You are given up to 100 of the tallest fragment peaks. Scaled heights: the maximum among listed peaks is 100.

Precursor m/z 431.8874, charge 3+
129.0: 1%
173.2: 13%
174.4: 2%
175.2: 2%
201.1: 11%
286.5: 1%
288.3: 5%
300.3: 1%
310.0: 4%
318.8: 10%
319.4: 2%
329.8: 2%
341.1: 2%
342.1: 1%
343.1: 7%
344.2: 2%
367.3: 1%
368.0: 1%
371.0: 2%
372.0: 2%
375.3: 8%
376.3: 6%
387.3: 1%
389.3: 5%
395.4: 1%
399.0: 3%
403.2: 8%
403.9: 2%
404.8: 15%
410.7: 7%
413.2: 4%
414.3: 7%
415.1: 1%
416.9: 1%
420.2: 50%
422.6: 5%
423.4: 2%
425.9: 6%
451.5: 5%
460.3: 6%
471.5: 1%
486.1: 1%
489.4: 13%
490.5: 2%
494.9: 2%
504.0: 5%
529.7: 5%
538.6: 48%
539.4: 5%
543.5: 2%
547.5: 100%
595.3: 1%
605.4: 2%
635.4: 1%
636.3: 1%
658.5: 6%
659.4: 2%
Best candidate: SLKDVDM[Oxidation]NSLR (99%)
Mods: oxidation on M7 | Chemical formula: C52H92N16O20S | Theoretical neutral mass: 1292.6395 Da | Mass error: +0.7 ppm | Bonds covered: 7 of 10 | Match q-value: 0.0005 | Protein's organism: Butyrivibrio fibrisolvens | Precursor neutral mass: 1292.640 Da | Residues the ladder does not order: S1-L2, K3-V5
Annotation: 175.2 y1 +R, 288.3 y2 +L, 375.3 y3 +S, 489.4 y4 +N, 318.8 y5²⁺ +M[Oxidation], 547.5 y9²⁺, 201.1 b2 +SL, 543.5 b5 +KDV, 658.5 b6 +D, 329.8 b6²⁺, 460.3 b8²⁺ +M[Oxidation]N, 504.0 b9²⁺ +S, 538.6 y9-H2O²⁺, 173.2 a2, 403.2 b7²⁺ or y10³⁺, 490.5 y4 isotope, 659.4 b6 isotope

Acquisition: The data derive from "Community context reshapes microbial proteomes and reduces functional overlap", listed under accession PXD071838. Digestion enzyme: trypsin. For these spectra the fragmentation method was CID. Fragment masses are of low resolution, good to about 0.5 m/z.